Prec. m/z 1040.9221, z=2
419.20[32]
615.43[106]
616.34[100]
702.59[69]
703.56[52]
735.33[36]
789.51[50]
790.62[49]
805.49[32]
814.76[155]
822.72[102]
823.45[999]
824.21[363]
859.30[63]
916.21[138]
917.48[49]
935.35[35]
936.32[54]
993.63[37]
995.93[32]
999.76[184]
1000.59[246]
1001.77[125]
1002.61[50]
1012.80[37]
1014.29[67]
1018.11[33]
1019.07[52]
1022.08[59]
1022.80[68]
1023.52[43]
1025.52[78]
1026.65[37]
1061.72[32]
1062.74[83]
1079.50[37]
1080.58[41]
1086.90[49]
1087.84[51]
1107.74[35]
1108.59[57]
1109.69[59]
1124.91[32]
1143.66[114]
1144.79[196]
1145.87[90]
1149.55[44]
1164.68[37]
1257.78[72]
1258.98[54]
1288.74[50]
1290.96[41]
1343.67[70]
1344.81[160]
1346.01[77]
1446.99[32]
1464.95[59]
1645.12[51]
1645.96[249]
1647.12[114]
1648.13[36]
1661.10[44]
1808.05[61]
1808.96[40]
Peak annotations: y9 = 1062.74 | y10 +S = 1149.55
Sequence: C[+39.9949]PWQEFTSYQDYSSGSR [0.30] / none of these [0.70]

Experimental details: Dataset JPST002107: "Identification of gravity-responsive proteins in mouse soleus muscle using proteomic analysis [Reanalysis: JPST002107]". Sample origin: Mus musculus. Protein digestion was performed with trypsin. MS/MS acquired on LTQ Orbitrap Elite. The fragment scans are low resolution (about ±0.5 m/z).